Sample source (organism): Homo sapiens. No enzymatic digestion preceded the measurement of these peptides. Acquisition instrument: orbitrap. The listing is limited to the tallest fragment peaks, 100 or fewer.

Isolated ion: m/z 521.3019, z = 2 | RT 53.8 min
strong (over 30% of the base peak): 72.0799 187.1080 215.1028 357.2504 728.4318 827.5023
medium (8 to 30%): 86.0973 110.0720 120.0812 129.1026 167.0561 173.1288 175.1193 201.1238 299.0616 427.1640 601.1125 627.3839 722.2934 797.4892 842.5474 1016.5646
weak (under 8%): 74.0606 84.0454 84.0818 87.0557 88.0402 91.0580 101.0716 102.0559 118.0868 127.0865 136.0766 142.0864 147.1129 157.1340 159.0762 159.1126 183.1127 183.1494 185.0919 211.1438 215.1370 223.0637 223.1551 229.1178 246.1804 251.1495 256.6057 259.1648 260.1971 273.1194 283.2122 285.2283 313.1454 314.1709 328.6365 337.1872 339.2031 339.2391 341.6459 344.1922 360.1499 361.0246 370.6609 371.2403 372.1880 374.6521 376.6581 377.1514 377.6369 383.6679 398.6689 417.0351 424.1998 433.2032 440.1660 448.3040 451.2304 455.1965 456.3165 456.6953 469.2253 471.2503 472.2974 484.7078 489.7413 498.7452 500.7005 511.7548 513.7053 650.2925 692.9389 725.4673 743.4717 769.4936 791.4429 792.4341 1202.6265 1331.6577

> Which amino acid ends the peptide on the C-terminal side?
Lysine [K].

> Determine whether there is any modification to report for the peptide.
Modifications to report: none.

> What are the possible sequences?
DVVTGNVPLK (confidence 0.99)

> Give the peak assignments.
imm. V 72.08 | imm. T 74.06 | imm. K-NH3 84.08 | imm. L/I 86.10 | imm. N 87.06 | a_1 88.04 | y_1-H2O 129.10 | y_1 147.11 | internal-TG 159.08 | internal-VT-CO 173.13 | internal-VT-H2O 183.11 | internal-PL-CO 183.15 | a_2 187.11 | internal-VT 201.12 | internal-PL 211.14 | b_2 215.10 | y_2 260.20 | internal-TGN 273.12 | b_3 314.17 | y_3-H2O 339.24 | y_3 357.25 | internal-VTGN 372.19 | y_4 456.32 | y_6 627.38 | y_7 728.43 | y_8 827.50

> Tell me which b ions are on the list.
b2 and b3.